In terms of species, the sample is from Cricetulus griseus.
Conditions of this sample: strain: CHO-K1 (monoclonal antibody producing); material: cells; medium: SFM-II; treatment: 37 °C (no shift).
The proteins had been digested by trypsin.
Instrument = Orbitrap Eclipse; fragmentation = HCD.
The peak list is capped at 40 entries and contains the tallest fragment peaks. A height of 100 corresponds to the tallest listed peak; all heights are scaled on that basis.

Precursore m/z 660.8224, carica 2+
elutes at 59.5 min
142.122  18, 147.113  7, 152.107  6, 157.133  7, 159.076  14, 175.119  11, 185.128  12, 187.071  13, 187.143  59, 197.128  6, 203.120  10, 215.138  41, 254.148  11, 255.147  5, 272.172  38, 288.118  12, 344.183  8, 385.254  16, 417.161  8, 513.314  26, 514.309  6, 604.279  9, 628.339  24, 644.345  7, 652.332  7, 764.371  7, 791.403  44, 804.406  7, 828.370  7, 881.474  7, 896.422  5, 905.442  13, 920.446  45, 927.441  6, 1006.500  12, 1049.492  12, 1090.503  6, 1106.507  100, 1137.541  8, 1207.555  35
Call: ITGEEYDQLPR - 99%
Mods: none
Formula: C57H89N15O21
Calculated mass: 1319.6357 Da
Cleavages seen: 9 of 10
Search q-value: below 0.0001
Precursor neutral mass: 1319.630 Da
Stretches of unproven order: G3-E4
Explained peaks:
ion	m/z
y1 +R	175.119
y2 +P	272.172
y3 +L	385.254
y4 +Q	513.314
y5 +D	628.339
y6 +Y	791.403
y7 +E	920.446
y9 +GE	1106.507
y10 +T	1207.555
y10^2	604.279
b2 +IT	215.138
y2-NH3	255.147
b2-H2O	197.128
b3-H2O	254.148
a2	187.143
TG internal	159.076
GE internal	187.071
TGE internal	288.118
TGEE internal	417.161